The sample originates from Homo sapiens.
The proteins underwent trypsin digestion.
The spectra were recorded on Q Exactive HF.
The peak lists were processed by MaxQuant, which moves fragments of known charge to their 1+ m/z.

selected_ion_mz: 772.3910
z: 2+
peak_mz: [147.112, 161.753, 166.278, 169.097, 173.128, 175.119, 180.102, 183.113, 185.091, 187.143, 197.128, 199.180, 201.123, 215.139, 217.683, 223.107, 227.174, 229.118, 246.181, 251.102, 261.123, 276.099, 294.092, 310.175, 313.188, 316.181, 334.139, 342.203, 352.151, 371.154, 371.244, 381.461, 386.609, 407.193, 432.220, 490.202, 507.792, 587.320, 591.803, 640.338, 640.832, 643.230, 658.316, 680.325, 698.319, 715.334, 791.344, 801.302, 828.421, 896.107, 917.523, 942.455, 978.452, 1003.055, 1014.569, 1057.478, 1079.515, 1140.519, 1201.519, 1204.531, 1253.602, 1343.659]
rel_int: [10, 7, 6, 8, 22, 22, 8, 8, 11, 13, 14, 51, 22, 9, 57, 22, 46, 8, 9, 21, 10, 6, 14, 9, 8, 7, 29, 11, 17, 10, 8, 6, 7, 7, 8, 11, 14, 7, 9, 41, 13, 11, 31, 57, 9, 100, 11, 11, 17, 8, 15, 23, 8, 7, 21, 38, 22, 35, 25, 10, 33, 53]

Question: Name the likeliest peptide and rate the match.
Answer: LIIM[Oxidation]DNLGPEQER
Assignment confidence: 99%
Alternative assignments: nothing close

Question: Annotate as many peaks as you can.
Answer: y_1 = 175.12 | a_2 = 199.18 | b_2 = 227.17 | y_3 = 432.22 | y_5 = 658.32 | y_6-NH3 = 698.32 | y_6 = 715.33 | y_7 = 828.42 | y_8 = 942.46 | y_9 = 1057.48 | y_10 = 1204.53

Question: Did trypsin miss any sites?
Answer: None were missed.

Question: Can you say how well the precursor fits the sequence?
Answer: Referenced to the computed m/z of 772.3929, the error is -2.4 ppm.

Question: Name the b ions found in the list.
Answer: b2.

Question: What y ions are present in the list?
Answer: y1, y3, y5, y6, y7, y8, y9 and y10.